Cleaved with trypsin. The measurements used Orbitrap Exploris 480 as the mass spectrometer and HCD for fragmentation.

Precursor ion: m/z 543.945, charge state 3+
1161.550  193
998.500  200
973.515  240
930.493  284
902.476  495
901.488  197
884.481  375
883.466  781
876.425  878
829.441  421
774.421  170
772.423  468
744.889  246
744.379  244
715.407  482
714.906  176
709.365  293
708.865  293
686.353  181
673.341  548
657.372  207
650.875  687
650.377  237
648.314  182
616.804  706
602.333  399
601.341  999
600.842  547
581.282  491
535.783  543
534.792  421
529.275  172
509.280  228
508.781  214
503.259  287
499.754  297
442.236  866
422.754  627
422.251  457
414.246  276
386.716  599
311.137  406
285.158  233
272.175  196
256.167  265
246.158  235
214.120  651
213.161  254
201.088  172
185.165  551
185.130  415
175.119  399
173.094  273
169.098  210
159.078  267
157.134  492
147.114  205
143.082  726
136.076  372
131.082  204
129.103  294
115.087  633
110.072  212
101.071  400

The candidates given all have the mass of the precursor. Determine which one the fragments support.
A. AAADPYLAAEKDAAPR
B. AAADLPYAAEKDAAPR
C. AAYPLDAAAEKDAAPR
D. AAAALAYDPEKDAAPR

Candidate D.

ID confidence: strong
Identified fragments: {"a2": 115.09, "imm(Y)": 136.08, "b2": 143.08, "y1": 175.12, "b3": 214.12, "internal AAL": 256.17, "y2": 272.18, "b4": 285.16, "y4": 414.25, "y8²⁺": 442.24, "y9²⁺": 499.75, "y5": 529.28, "y10²⁺": 581.28, "y11²⁺": 616.80, "y6": 657.37, "y12²⁺": 673.34, "y13²⁺": 708.87, "y13²⁺ 13C": 709.37, "y14²⁺": 744.38, "y8": 883.47, "y9": 998.50, "y10": 1161.55}